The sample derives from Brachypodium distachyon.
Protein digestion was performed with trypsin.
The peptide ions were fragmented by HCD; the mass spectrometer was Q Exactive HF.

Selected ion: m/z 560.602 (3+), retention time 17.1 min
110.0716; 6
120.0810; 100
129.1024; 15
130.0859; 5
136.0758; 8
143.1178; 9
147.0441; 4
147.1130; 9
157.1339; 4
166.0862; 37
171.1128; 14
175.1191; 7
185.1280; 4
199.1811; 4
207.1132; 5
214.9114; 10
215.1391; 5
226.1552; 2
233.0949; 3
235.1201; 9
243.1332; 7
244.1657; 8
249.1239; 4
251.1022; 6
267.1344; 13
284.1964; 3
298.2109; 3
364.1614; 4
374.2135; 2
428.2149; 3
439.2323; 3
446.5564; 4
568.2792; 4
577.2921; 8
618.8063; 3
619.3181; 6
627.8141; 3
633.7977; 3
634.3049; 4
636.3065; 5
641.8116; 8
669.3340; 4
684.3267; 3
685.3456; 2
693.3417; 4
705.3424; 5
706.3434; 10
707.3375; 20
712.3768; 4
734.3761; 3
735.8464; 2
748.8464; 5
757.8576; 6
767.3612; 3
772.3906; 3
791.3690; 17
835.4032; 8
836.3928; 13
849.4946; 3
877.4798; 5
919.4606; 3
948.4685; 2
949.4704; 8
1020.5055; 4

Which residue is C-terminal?
Phenylalanine (F)

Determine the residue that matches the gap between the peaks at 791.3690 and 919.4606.
Delta = 128.0916; match: lysine (K) (residue mass 128.0950).

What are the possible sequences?
FSLRDGDKPHEMTF
Confidence: 99%
Could also be: n/a

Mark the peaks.
120.0810 imm F
166.0862 y1
707.3375 b12 2+
791.3690 b7
267.1344 y2
235.1201 int. PH
641.8116 b11 2+
577.2921 b10 2+
619.3181 b5
110.0716 imm H
757.8576 b13 2+
748.8464 b13-H2O 2+
207.1132 a2
249.1239 y2-H2O
364.1614 int. PHE
233.0949 int. MT
919.4606 b8
226.1552 int. KP